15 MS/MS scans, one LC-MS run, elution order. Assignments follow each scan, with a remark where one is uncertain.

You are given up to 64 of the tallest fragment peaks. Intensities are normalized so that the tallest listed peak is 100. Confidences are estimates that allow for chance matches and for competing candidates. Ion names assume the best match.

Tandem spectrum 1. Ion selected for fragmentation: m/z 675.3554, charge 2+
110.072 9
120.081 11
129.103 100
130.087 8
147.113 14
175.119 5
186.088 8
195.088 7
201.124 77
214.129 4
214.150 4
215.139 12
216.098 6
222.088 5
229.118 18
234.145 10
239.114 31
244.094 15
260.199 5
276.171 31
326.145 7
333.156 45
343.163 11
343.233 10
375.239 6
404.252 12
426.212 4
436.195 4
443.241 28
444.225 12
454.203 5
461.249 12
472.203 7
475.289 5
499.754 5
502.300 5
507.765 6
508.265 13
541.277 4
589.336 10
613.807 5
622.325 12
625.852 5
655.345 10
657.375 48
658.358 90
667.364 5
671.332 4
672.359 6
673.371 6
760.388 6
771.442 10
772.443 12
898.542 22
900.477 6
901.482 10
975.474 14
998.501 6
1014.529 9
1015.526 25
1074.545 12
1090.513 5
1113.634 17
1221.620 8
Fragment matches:
129.10 → y1-H2O+
276.17 → b2+
975.47 → y9+
147.11 → y1+
1074.55 → y10+
120.08 → immonium F
1221.62 → y11+
130.09 → y1-NH3+
760.39 → y7+
375.24 → b3+
1090.51 → b10+
260.20 → y2+
ID: KFVSQGDEQALK
Match confidence: high, 85%
Next best: none in contention
Modifications: none | Precursor mass error: -1.8 ppm | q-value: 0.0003 | Protein match: Cathepsin S, ortholog 2, tandem duplicate 2 isoform X1 (ctss2.2, A0A8M3ATF0)

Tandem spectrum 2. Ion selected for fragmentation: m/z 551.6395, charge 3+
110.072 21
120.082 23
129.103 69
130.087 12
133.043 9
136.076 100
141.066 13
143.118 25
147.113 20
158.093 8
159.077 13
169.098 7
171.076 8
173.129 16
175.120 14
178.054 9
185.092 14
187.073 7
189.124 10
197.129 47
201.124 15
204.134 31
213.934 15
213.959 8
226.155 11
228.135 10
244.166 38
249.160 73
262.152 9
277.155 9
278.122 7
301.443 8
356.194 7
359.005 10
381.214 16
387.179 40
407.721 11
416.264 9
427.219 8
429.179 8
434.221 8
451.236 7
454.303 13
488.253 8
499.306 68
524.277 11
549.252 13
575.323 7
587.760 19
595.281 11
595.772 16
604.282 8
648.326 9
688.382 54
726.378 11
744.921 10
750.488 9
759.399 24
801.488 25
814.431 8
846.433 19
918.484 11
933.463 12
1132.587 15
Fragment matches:
136.08 → immonium Y
249.16 → a2+
129.10 → y1-H2O+
688.38 → y13++
244.17 → y2+
110.07 → immonium H
147.11 → y1+
454.30 → y4+
130.09 → y1-NH3+
226.16 → y2-H2O+
744.92 → y14++
228.14 → int(IGG)
277.16 → b2+
133.04 → immonium C(cam)
648.33 → b12++
750.49 → y7+
ID: YIGGLHC(cam)TPAKPLPK as its M+1 isotope
Match confidence: very high, 99%
Next best: none in contention
Modifications: carbamidomethylation on C7 | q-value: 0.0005

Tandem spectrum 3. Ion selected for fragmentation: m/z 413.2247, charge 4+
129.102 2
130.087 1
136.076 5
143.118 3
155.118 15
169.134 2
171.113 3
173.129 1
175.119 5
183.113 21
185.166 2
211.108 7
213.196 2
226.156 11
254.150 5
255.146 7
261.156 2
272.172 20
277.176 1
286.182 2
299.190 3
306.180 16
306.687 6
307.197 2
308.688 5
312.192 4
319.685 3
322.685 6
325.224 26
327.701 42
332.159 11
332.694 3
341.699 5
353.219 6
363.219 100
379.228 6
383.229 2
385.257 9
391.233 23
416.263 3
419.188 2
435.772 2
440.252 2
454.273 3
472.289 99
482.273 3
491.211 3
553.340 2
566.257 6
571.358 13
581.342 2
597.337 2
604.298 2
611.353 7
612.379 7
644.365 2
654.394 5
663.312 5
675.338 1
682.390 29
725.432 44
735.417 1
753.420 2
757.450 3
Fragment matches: -
ID: unassigned

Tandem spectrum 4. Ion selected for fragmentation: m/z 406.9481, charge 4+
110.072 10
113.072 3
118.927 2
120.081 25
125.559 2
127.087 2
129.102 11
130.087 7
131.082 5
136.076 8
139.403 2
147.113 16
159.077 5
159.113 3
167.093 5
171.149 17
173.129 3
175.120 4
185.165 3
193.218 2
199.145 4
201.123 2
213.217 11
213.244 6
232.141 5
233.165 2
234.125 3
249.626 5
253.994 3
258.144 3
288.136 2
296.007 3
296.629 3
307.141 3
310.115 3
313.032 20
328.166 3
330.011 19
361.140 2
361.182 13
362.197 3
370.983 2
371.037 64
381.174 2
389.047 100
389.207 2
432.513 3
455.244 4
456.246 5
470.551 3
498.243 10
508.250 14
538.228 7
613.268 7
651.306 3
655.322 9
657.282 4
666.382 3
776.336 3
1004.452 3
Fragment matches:
171.15 → a2+
361.18 → y3+
110.07 → immonium H
498.24 → y4+
136.08 → immonium Y
613.27 → y5+
232.14 → y2+
249.63 → y4++
657.28 → y11++
199.15 → b2+
175.12 → y1+
1004.45 → y8+
776.34 → y6+
307.14 → y5++
381.17 → y9+++
ID: VVLGDHDIYN(deam)HEGR
Match confidence: very high, 99%
Next best: none in contention
Modifications: deamidation on N10 | Precursor mass error: -0.5 ppm | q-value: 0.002 | Protein match: pancreatic elastase (cela1.3, A0A8M9PRR3)

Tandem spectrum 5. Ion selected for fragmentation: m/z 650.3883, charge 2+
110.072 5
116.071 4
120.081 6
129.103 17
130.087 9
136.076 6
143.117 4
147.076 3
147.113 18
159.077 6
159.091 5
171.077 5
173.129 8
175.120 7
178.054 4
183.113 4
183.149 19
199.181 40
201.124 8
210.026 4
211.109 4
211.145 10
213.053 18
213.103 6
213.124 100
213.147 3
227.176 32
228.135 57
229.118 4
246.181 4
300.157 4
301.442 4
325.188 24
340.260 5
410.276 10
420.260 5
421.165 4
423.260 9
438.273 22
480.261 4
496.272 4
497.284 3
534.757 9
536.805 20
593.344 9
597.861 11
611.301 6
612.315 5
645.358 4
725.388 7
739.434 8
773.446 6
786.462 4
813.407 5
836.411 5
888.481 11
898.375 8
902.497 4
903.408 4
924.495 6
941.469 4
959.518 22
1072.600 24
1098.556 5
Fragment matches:
199.18 → a2+
227.18 → b2+
1072.60 → y9+
959.52 → y8+
536.81 → y9++
147.11 → y1+
129.10 → y1-H2O+
888.48 → y7+
593.34 → y10++
130.09 → y1-NH3+
773.45 → y6+
340.26 → b3+
300.16 → int(LAD)
480.26 → y8++
645.36 → y5+
ID: ILLADKEQQLK as its M+1 isotope
Match confidence: very high, 99%
Next best: none in contention
Modifications: none | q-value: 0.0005 | Protein match: Glutathione S-transferase (gstp1.1, Q50LC6)

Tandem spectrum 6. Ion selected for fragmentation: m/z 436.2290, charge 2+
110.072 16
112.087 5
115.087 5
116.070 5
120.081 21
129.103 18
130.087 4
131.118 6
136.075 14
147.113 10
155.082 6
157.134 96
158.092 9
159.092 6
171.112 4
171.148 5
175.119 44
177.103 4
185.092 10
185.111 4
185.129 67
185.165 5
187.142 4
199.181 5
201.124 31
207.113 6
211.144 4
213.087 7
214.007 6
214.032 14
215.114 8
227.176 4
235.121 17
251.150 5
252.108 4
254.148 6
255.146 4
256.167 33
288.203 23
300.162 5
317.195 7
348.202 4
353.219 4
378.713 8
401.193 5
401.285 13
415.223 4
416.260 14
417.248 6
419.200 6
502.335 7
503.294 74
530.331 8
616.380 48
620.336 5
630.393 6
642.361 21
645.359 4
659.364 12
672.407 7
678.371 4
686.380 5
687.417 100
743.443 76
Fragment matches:
175.12 → y1+
288.20 → y2+
659.36 → y5+
185.09 → a2+
158.09 → y1-NH3+
530.33 → y4+
378.71 → y6++
213.09 → b2+
417.25 → y3+
112.09 → immonium R-NH3
ID: DPELELR
Match confidence: high, 90%
Next best: none in contention
Modifications: none | Precursor mass error: -1.4 ppm | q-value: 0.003 | Protein match: Transgelin (tagln, A0A8M9QHD6)

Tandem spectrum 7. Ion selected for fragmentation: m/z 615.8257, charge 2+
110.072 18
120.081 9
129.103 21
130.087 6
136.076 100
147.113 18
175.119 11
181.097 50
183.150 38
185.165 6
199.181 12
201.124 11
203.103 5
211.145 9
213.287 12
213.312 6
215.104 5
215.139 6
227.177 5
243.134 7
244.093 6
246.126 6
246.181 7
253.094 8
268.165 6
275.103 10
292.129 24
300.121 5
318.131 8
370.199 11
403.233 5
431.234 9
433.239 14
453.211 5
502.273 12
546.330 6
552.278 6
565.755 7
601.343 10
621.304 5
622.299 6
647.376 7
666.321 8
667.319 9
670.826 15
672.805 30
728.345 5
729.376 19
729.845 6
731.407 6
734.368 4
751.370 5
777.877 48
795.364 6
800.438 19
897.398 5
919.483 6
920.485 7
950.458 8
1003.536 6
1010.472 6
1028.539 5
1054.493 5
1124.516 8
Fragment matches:
729.38 → b7+
800.44 → y9+
502.27 → y6+
175.12 → y1+
601.34 → y7+
431.23 → y5+
318.13 → b3+
300.12 → b3-H2O+
1028.54 → y11+
203.10 → b2+
ID: TTDLAQVAGAAGR
Match confidence: high, 90%
Next best: none in contention
Modifications: none | Precursor mass error: +0.4 ppm | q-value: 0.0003 | Protein match: Eukaryotic translation initiation factor 3 subunit F (eif3f, A0A8M1NXK7)

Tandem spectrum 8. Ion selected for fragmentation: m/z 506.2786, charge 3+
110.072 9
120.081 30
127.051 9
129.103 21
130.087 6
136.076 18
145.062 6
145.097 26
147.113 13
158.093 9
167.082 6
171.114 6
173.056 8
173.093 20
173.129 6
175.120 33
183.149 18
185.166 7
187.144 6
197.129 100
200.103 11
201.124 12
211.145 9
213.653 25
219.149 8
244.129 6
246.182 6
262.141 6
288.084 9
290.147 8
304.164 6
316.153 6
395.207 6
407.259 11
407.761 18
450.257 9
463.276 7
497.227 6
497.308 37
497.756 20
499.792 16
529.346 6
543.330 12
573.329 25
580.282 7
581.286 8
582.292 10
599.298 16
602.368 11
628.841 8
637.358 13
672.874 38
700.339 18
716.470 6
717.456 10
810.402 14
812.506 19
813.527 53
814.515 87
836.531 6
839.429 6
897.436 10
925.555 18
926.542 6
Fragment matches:
672.87 → y12++
175.12 → y1+
120.08 → immonium F
145.10 → a2+
573.33 → y10++
173.09 → b2+
499.79 → y9++
637.36 → y11++
450.26 → y8++
158.09 → y1-NH3+
628.84 → y11-NH3++
244.13 → b3+
ID: TAAQFVLATGERPR
Match confidence: high, 90%
Next best: none in contention
Modifications: none | Precursor mass error: -1.2 ppm | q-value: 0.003 | Protein match: thioredoxin-disulfide reductase (NADPH) (txnrd3, A0A8M1PCD1)

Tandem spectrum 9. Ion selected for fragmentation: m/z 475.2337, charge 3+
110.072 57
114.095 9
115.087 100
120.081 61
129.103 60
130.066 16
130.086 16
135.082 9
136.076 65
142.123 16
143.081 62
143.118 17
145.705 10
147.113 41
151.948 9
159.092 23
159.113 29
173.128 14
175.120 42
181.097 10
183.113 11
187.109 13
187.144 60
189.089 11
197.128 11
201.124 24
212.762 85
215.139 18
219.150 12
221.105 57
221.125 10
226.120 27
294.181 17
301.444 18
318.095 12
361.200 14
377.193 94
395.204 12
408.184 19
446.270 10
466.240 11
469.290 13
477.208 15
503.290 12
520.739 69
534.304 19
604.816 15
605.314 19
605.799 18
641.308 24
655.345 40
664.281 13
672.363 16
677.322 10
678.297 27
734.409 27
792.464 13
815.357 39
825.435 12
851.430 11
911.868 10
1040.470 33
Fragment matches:
115.09 → a2+
377.19 → y2+
520.74 → y7++
143.08 → b2+
110.07 → immonium H
175.12 → y1+
815.36 → y5+
1040.47 → y7+
678.30 → y4+
641.31 → y10++
159.09 → immonium W
408.18 → y5++
605.80 → y9++
664.28 → int(PQHWD)
ID: AAAGLPQHWDW(ox)R
Match confidence: moderate, 65%
Next best: AAAGLPQHW(ox)DWR (very low, 10%)
The doubt is over which residue is modified.

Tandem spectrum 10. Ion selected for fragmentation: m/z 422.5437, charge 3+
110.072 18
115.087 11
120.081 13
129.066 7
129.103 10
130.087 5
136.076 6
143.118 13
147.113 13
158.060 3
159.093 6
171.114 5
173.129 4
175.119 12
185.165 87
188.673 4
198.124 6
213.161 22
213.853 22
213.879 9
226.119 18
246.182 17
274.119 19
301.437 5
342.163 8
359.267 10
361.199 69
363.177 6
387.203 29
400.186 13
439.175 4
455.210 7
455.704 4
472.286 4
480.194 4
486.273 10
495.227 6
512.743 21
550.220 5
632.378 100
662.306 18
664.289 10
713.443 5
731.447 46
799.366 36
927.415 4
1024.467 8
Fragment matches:
361.20 → y2+
799.37 → y5+
512.74 → y7++
110.07 → immonium H
662.31 → y4+
400.19 → y5++
175.12 → y1+
664.29 → int(PQHWD)
342.16 → y7+++
129.07 → b2+
455.21 → y6-H2O++
159.09 → immonium W
363.18 → int(PQH)
927.42 → y6+
455.70 → y6-NH3++
439.18 → int(HWD)
ID: AGLPQHWDWR
Match confidence: very high, 99%
Next best: none in contention
Modifications: none | Precursor mass error: -0.7 ppm | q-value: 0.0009 | Protein match: Dipeptidyl peptidase 1 isoform X1 (ctsc, A0AC58HA93)

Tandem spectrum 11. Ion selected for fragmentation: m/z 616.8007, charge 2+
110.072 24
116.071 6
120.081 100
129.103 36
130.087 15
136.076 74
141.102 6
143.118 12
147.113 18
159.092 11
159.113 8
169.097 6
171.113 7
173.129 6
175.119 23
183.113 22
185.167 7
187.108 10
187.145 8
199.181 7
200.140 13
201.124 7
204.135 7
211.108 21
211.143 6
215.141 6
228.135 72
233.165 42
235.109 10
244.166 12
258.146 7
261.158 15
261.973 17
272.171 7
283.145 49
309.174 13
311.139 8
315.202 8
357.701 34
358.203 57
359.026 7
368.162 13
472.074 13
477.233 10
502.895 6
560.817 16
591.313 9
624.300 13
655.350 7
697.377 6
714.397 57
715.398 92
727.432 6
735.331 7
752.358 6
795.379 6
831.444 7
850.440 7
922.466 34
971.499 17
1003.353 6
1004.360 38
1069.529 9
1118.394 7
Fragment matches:
120.08 → immonium F
136.08 → immonium Y
283.15 → a2+
129.10 → y1-H2O+
922.47 → y8+
147.11 → y1+
261.16 → y2+
130.09 → y1-NH3+
368.16 → b3+
624.30 → y5+
477.23 → y4+
1069.53 → y9+
311.14 → b2+
735.33 → y6-NH3+
752.36 → y6+
ID: YFGLQFTDNK
Match confidence: very high, 99%
Next best: none in contention
Modifications: none | Precursor mass error: -0.4 ppm | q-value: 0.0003 | Protein match: Ezrin a (ezra, Q503E6)

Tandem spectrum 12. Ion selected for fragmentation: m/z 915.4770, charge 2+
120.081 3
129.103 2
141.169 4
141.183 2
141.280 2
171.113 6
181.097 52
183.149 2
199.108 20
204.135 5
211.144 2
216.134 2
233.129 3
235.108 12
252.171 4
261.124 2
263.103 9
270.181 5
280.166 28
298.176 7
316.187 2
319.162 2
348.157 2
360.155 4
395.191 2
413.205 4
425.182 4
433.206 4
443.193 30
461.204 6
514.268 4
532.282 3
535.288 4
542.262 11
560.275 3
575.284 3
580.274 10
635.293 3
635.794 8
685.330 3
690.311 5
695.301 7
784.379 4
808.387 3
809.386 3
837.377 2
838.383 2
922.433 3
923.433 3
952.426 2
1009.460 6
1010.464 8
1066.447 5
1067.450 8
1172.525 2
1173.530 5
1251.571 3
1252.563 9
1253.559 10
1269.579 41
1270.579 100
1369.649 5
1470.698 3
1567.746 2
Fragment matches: -
ID: unassigned

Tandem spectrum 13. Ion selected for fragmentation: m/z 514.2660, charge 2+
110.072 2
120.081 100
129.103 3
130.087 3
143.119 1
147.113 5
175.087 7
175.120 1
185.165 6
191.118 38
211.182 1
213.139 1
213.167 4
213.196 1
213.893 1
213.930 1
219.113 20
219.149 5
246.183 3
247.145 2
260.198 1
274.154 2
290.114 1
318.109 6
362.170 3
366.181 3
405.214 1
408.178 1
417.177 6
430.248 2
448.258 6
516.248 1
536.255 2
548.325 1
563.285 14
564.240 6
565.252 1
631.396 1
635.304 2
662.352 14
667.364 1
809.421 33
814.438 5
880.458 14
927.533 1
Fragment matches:
120.08 → immonium F
191.12 → a2+
809.42 → y6+
219.11 → b2+
662.35 → y5+
880.46 → y7+
563.29 → y4+
417.18 → int(VDW(ox))
448.26 → y3+
318.11 → int(DW(ox))
219.15 → int(FV-CO)
147.11 → y1+
129.10 → y1-H2O+
246.18 → y2+
366.18 → b3+
362.17 → int(FVD)
130.09 → y1-NH3+
247.15 → int(FV)
430.25 → y3-H2O+
405.21 → y6++
290.11 → int(DW(ox)-CO)
516.25 → int(VDW(ox)V)
ID: FAFVDW(ox)VK
Match confidence: high, 90%
Next best: none in contention
Modifications: oxidation on W6 | Precursor mass error: -0.0 ppm | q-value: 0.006 | Protein match: Regucalcin (rgn, Q6TLF6)

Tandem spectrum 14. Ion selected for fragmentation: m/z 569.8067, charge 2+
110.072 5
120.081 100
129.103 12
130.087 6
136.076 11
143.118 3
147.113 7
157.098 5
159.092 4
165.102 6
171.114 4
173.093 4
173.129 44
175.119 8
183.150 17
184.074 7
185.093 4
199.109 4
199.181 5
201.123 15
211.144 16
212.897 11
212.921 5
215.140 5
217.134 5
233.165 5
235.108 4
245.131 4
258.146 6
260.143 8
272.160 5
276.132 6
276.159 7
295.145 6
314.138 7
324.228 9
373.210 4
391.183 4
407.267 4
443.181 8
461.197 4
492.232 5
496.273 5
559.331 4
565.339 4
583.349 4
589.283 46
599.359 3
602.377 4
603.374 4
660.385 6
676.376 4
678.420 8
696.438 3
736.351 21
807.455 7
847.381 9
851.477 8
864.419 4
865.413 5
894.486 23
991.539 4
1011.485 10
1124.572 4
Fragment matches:
120.08 → immonium F
894.49 → y7+
175.12 → y1+
807.46 → y6+
660.39 → y5+
217.13 → a2+
496.27 → y8++
159.09 → immonium W
245.13 → b2+
559.33 → y4+
991.54 → y8+
ID: FPSFTWVVR
Match confidence: high, 95%
Next best: none in contention
Modifications: none | Precursor mass error: +1.5 ppm | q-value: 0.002 | Protein match: Guanylate-binding protein 1 isoform X1 (gbp1, A0AC58GPQ2)

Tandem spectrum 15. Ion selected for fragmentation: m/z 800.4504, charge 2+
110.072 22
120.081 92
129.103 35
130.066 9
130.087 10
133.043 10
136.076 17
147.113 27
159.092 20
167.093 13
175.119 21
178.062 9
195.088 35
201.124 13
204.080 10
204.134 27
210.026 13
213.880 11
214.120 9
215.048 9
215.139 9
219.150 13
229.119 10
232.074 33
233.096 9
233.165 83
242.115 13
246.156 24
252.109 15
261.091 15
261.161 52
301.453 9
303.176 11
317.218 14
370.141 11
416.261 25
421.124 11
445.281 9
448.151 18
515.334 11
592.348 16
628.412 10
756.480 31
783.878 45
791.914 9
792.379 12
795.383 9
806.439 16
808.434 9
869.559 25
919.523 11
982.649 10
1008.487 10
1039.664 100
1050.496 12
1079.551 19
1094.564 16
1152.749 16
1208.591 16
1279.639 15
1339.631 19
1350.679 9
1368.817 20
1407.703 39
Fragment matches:
1039.66 → y9+
232.07 → b2+
756.48 → y6+
416.26 → y3+
869.56 → y7+
175.12 → y1+
1368.82 → y12+
448.15 → b4+
1152.75 → y10+
515.33 → y4+
303.18 → y2+
204.08 → a2+
982.65 → y8+
628.41 → y5+
133.04 → immonium C(cam)
ID: AC(cam)TDIGLIQLVLQR
Match confidence: very high, 99%
Next best: none in contention
Modifications: carbamidomethylation on C2 | Precursor mass error: +3.0 ppm | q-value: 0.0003 | Protein match: Neurobeachin (lrba, A0A8M3AI36)

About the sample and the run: Sample from Danio rerio. Conditions of this sample: material: gastrointestinal tract. Protein digestion was performed with trypsin. Precursors were fragmented using HCD; instrument: Q Exactive HF.